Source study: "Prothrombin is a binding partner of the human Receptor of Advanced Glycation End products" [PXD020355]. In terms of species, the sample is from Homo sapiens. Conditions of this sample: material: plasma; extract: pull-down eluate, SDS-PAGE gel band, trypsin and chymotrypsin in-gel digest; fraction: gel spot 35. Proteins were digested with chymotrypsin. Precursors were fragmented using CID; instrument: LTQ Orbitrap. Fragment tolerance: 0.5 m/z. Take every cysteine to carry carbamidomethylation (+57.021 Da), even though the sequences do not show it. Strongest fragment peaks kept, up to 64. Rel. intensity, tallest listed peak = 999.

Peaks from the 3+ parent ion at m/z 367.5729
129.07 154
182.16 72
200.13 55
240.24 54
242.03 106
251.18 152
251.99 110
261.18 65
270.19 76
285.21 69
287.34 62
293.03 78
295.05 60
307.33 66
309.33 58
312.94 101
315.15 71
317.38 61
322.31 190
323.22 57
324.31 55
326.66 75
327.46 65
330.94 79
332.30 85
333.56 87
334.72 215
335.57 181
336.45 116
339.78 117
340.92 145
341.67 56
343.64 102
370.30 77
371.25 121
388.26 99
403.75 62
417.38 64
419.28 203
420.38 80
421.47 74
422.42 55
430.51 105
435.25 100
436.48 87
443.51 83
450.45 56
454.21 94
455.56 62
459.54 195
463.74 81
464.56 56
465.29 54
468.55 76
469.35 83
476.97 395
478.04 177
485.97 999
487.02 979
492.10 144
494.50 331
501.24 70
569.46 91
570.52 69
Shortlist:
1. KLKETIQKL 99%
PTMs: none | Chemical formula: C50H93N13O14 | Calculated monoisotopic mass: 1099.6965 Da | Precursor mass error: +0.3 ppm | Bonds covered: 3 of 8 | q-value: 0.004 | Source protein: Apolipoprotein B-100 (APOB, P04114) | Residues: 2369-2377 | Protein's organism: Homo sapiens | Neutral mass: 1099.697 Da | Stretches of unproven order: K1-L2, K3-T5, Q7-L9
Peak assignments:
m/z 388.26: y3
m/z 501.24: y4
m/z 251.18: y4^2+
m/z 430.51: y7^2+
m/z 371.25: y3-17